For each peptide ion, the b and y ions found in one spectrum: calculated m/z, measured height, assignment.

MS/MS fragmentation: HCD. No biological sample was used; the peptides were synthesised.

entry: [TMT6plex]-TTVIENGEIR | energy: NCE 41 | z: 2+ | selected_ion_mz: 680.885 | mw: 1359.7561
ProductMz & INTENSITY & ion \\
175.119 & 0.820 & y1 \\
288.203 & 1.000 & y2 \\
331.218 & 0.230 & b1 \\
432.266 & 0.340 & b2 \\
474.267 & 0.210 & y4 \\
531.334 & 0.570 & b3 \\
588.310 & 0.250 & y5 \\
644.418 & 0.350 & b4 \\
717.353 & 0.050 & y6 \\
773.461 & 0.230 & b5 \\
830.437 & 0.140 & y7 \\
887.504 & 0.090 & b6 \\
929.505 & 0.080 & y8 \\
944.525 & 0.100 & b7 \\
1030.553 & 0.150 & y9 \\
1073.568 & 0.100 & b8 \\
END

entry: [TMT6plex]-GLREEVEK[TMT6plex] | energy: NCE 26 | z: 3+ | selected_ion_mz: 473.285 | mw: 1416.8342
ProductMz & INTENSITY & ion \\
278.692 & 0.277 & b3++ \\
343.213 & 0.234 & b4++ \\
376.276 & 0.553 & y1 \\
400.276 & 0.128 & b2 \\
407.735 & 0.830 & b5++ \\
457.269 & 0.170 & b6++ \\
505.318 & 1.000 & y2 \\
521.790 & 0.277 & b7++ \\
604.387 & 0.596 & y3 \\
733.429 & 0.192 & y4 \\
862.472 & 0.149 & y5 \\
END

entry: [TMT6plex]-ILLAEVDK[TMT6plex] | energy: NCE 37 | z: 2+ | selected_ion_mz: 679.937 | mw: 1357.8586
ProductMz & INTENSITY & ion \\
343.254 & 0.930 & b1 \\
376.276 & 1.000 & y1 \\
456.338 & 0.710 & b2 \\
491.303 & 0.260 & y2 \\
569.422 & 0.530 & b3 \\
590.371 & 0.310 & y3 \\
640.460 & 0.330 & b4 \\
719.414 & 0.300 & y4 \\
769.502 & 0.360 & b5 \\
790.451 & 0.530 & y5 \\
868.570 & 0.160 & b6 \\
903.535 & 0.390 & y6 \\
983.597 & 0.310 & b7 \\
1016.619 & 0.480 & y7 \\
END

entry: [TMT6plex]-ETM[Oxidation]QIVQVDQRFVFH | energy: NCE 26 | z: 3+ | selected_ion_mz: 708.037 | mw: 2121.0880
ProductMz & INTENSITY & ion \\
156.077 & 1.000 & y1 \\
303.145 & 0.428 & y2 \\
402.214 & 0.071 & y3 \\
417.224 & 0.286 & y6++ \\
588.301 & 0.071 & y9++ \\
607.296 & 0.071 & b3 \\
637.836 & 0.071 & y10++ \\
735.354 & 0.357 & b4 \\
848.439 & 0.214 & b5 \\
860.948 & 0.143 & b12++ \\
910.482 & 0.500 & b13++ \\
947.507 & 0.071 & b6 \\
948.469 & 0.143 & y7 \\
984.017 & 0.643 & b14++ \\
1047.537 & 0.071 & y8 \\
1175.596 & 0.143 & y9 \\
1274.664 & 0.071 & y10 \\
END

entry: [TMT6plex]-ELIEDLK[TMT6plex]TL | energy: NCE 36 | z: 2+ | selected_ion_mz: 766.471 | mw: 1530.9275
ProductMz & INTENSITY & ion \\
359.213 & 0.560 & b1 \\
472.297 & 0.420 & b2 \\
585.381 & 0.290 & b3 \\
590.407 & 0.270 & y3 \\
650.400 & 0.390 & b7++ \\
700.924 & 0.180 & b8++ \\
703.492 & 0.610 & y4 \\
714.424 & 0.230 & b4 \\
818.518 & 0.180 & y5 \\
829.450 & 1.000 & b5 \\
942.535 & 0.230 & b6 \\
947.561 & 0.390 & y6 \\
1060.645 & 0.320 & y7 \\
1173.729 & 0.340 & y8 \\
END

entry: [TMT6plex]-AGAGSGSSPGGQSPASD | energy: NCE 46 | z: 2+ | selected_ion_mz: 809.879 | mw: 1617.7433
ProductMz & INTENSITY & ion \\
134.045 & 0.090 & y1 \\
221.077 & 0.560 & y2 \\
292.114 & 0.180 & y3 \\
301.207 & 0.650 & b1 \\
358.229 & 0.580 & b2 \\
389.167 & 0.480 & y4 \\
429.266 & 0.630 & b3 \\
476.199 & 0.090 & y5 \\
486.287 & 0.520 & b4 \\
573.319 & 0.530 & b5 \\
630.341 & 0.820 & b6 \\
717.373 & 1.000 & b7 \\
804.405 & 0.900 & b8 \\
958.479 & 0.130 & b10 \\
1015.501 & 0.150 & b11 \\
END

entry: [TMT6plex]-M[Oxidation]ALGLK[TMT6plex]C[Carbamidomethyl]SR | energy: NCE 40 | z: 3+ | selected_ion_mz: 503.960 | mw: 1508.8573
ProductMz & INTENSITY & ion \\
175.119 & 0.400 & y1 \\
262.151 & 0.100 & y2 \\
377.206 & 0.070 & b1 \\
390.223 & 0.050 & y4++ \\
422.182 & 0.100 & y3 \\
446.765 & 0.040 & y5++ \\
448.243 & 0.100 & b2 \\
475.276 & 0.200 & y6++ \\
531.818 & 0.260 & y7++ \\
544.849 & 0.050 & b6++ \\
561.327 & 0.020 & b3 \\
567.337 & 1.000 & y8++ \\
618.348 & 0.070 & b4 \\
624.864 & 0.030 & b7++ \\
731.432 & 0.010 & b5 \\
779.440 & 0.040 & y4 \\
892.524 & 0.030 & y5 \\
949.545 & 0.150 & y6 \\
1062.629 & 0.080 & y7 \\
END

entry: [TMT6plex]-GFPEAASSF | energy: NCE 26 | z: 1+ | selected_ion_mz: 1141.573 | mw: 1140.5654
ProductMz & INTENSITY & ion \\
287.192 & 0.120 & b1 \\
434.260 & 0.970 & b2 \\
531.313 & 0.070 & b3 \\
660.355 & 0.630 & b4 \\
708.320 & 0.630 & y7 \\
731.393 & 0.660 & b5 \\
802.430 & 1.000 & b6 \\
855.388 & 0.180 & y8 \\
889.462 & 0.590 & b7 \\
976.494 & 0.570 & b8 \\
END

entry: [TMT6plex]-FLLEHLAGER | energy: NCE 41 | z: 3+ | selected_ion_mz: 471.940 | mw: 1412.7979
ProductMz & INTENSITY & ion \\
175.119 & 0.400 & y1 \\
341.685 & 0.050 & y6++ \\
361.183 & 0.130 & y3 \\
377.239 & 0.720 & b1 \\
432.220 & 0.730 & y4 \\
435.258 & 0.110 & b5++ \\
490.323 & 1.000 & b2 \\
545.304 & 0.560 & y5 \\
603.407 & 0.610 & b3 \\
682.363 & 0.130 & y6 \\
732.449 & 0.640 & b4 \\
811.406 & 0.050 & y7 \\
869.508 & 0.020 & b5 \\
924.490 & 0.020 & y8 \\
END

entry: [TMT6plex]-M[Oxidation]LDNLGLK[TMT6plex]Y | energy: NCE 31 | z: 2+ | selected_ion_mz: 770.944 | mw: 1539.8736
ProductMz & INTENSITY & ion \\
377.206 & 0.210 & b1 \\
490.290 & 0.080 & b2 \\
539.339 & 0.350 & y2 \\
605.317 & 0.350 & b3 \\
652.423 & 0.130 & y3 \\
680.407 & 0.340 & b8++ \\
709.445 & 0.580 & y4 \\
719.360 & 0.090 & b4 \\
822.529 & 0.210 & y5 \\
832.444 & 0.130 & b5 \\
889.465 & 0.060 & b6 \\
936.572 & 1.000 & y6 \\
1002.549 & 0.090 & b7 \\
1051.599 & 0.270 & y7 \\
1164.683 & 0.320 & y8 \\
END

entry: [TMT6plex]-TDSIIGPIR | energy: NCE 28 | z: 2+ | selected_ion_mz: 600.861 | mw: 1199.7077
ProductMz & INTENSITY & ion \\
175.119 & 0.820 & y1 \\
331.218 & 0.180 & b1 \\
385.256 & 0.050 & y3 \\
442.277 & 0.180 & y4 \\
446.245 & 1.000 & b2 \\
533.277 & 0.180 & b3 \\
555.361 & 0.110 & y5 \\
646.361 & 0.440 & b4 \\
668.445 & 0.060 & y6 \\
755.477 & 0.670 & y7 \\
759.445 & 0.470 & b5 \\
816.466 & 0.390 & b6 \\
870.504 & 0.140 & y8 \\
1026.603 & 0.240 & b8 \\
END

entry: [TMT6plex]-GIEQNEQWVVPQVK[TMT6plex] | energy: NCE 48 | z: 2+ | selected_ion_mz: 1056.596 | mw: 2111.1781
ProductMz & INTENSITY & ion \\
287.192 & 1.000 & b1 \\
376.276 & 0.640 & y1 \\
400.276 & 0.620 & b2 \\
475.344 & 0.390 & y2 \\
529.318 & 0.870 & b3 \\
603.403 & 0.090 & y3 \\
657.377 & 0.490 & b4 \\
700.456 & 0.570 & y4 \\
771.420 & 0.450 & b5 \\
799.524 & 0.060 & y5 \\
900.462 & 0.580 & b6 \\
1028.521 & 0.480 & b7 \\
1214.600 & 0.070 & b8 \\
END

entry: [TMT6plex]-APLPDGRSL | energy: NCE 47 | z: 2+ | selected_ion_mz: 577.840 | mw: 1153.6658
ProductMz & INTENSITY & ion \\
132.102 & 0.110 & y1 \\
219.134 & 0.230 & y2 \\
301.207 & 0.830 & b1 \\
322.672 & 0.010 & y6++ \\
375.235 & 0.040 & y3 \\
379.214 & 0.010 & y7++ \\
398.260 & 0.240 & b2 \\
432.257 & 1.000 & y4 \\
468.777 & 0.020 & b7++ \\
511.344 & 0.440 & b3 \\
547.283 & 0.030 & y5 \\
644.336 & 0.140 & y6 \\
723.424 & 0.100 & b5 \\
757.420 & 0.020 & y7 \\
780.445 & 0.020 & b6 \\
854.473 & 0.130 & y8 \\
END